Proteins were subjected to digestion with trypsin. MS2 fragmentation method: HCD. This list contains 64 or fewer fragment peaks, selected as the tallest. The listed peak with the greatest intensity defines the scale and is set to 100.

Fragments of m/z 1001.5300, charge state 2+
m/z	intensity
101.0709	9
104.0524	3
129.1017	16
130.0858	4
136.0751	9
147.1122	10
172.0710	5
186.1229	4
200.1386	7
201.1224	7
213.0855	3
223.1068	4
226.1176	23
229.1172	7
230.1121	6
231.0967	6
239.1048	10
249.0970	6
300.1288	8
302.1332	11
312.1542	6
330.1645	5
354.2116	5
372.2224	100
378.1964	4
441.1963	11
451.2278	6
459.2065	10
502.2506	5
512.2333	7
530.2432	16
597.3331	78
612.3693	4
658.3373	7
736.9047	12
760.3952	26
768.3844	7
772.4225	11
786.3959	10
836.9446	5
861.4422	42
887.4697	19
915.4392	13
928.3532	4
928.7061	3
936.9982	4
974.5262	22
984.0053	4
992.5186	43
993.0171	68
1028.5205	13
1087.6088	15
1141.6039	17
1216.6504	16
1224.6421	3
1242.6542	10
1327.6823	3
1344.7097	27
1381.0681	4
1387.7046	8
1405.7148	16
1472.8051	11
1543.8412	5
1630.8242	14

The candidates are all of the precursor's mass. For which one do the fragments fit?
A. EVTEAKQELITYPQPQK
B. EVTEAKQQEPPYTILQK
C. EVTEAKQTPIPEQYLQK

Which one? A, EVTEAKQELITYPQPQK. Matched b and y ions: 28 for A, 16 for B and 16 for C.

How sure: 0.99
What each peak is: y1 = 147.1122, y3 = 372.2224, y5 = 597.3331, y6 = 760.3952, y7 = 861.4422, y8 = 974.5262, y9 = 1087.6088, y10 = 1216.6504, y11 = 1344.7097, y12 = 1472.8051, y12^2 = 736.9047, y13 = 1543.8412, y13^2 = 772.4225, y14^2 = 836.9446, y15^2 = 887.4697, y16^2 = 936.9982, b2 = 229.1172, b3 = 330.1645, b4 = 459.2065, b5 = 530.2432, b6 = 658.3373, b7 = 786.3959, b8 = 915.4392, b9 = 1028.5205, b10 = 1141.6039, b11 = 1242.6542, b12 = 1405.7148, b14 = 1630.8242, y1-H2O = 129.1017, y1-NH3 = 130.0858, y3-H2O = 354.2116, y11-NH3 = 1327.6823, b3-H2O = 312.1542, b4-H2O = 441.1963, b5-H2O = 512.2333, b7-H2O = 768.3844, b11-H2O = 1224.6421, b12-H2O = 1387.7046, a2 = 201.1224, a5 = 502.2506, precursor-H2O^2 = 992.5186, precursor-NH3^2 = 993.0171, int AK = 200.1386, int TE-H2O = 213.0855, int PQ = 226.1176, int TE = 231.0967, int TEA = 302.1332, int PQPQ = 451.2278, imm. Q = 101.0709, imm. Y = 136.0751